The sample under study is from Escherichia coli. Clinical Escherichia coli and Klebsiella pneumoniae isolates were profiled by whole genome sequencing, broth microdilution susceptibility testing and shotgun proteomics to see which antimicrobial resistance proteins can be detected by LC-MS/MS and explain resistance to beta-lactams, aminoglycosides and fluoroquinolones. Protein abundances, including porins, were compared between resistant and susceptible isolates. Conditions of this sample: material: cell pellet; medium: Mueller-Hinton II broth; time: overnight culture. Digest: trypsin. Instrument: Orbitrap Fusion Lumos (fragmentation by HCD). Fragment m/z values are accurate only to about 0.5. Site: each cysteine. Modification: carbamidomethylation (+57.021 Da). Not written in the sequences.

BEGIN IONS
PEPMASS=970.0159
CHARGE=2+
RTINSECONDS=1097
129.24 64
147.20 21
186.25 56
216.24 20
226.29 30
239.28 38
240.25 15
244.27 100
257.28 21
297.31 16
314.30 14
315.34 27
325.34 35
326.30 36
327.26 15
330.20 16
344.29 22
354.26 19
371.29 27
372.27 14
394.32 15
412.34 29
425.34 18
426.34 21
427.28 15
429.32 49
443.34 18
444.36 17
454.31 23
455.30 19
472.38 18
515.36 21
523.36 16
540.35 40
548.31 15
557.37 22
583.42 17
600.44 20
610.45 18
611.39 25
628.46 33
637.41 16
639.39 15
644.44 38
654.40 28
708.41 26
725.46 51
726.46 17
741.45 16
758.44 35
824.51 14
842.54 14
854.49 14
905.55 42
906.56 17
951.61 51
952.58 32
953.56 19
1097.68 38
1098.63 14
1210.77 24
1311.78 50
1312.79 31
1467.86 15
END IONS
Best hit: GKANTGVTLEPINSQNAPK 99%
Modifications: none | Molecular formula: C82H139N25O29 | Precursor mass error: +0.1 ppm | Explained intensity: 64% | Bond coverage: 14 of 18 | Protein match: Glutamate/gamma-aminobutyrate antiporter (gadC, P58229) | Position in protein: 471-489 | Taxon: Escherichia coli | Order not shown by the fragments: G1-K2, G6-V7, E10-I12
Peak assignments: 244.27 [y2]; 129.24 [y1-H2O]; 186.25 [b2]; 951.61 [y9-NH3]; 1311.78 [y12]; 429.32 [y4]; 540.35 [y5-NH3 or y10-H2O^2]; 239.28 [b3-H2O]; 644.44 [y6]; 1097.68 [y10]; 758.44 [y7]; 628.46 [b7]; 952.58 [y9-NH3+i]; 1312.79 [y12+i]; 226.29 [y2-H2O]; 412.34 [y4-NH3]; 371.29 [b4]; 315.34 [y3]; 611.39 [b7-NH3]; 1210.77 [y11]; 454.31 [b5-H2O]; 557.37 [y5]; 257.28 [b3]; 147.20 [y1]; 600.44 [a7]; 354.26 [b4-NH3]; 472.38 [b5]; 610.45 [b7-H2O]; 741.45 [y7-NH3]; 297.31 [y3-H2O]; 1467.86 [y14]; 842.54 [b9]; 1098.63 [y10+i]; 824.51 [b9-H2O]; 854.49 [y8-NH3]